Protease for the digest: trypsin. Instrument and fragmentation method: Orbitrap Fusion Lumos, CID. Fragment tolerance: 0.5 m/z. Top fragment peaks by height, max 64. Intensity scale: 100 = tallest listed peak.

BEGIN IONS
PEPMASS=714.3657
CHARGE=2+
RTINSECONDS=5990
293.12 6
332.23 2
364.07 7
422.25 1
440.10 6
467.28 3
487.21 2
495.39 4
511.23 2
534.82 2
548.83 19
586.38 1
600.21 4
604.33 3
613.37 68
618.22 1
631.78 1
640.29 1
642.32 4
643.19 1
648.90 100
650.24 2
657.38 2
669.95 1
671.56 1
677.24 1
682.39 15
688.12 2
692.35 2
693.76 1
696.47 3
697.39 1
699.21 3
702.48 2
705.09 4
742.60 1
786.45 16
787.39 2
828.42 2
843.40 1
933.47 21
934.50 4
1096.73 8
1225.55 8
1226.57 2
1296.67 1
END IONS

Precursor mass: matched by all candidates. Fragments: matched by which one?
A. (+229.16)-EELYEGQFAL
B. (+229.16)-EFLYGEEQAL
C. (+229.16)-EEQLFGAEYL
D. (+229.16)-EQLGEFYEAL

D ((+229.16)-EQLGEFYEAL). Matches among the b and y ions: 3 for A, 2 for B, 4 for C and 12 for D.

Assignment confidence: very strong
Fragment matches:
  332.23 y3
  495.39 y4
  600.21 b3
  642.32 y5
  643.19 y5 13C
  786.45 b5
  787.39 b5 13C
  933.47 b6
  934.50 b6 13C
  1096.73 b7
  1225.55 b8
  1226.57 b8 13C
  1296.67 b9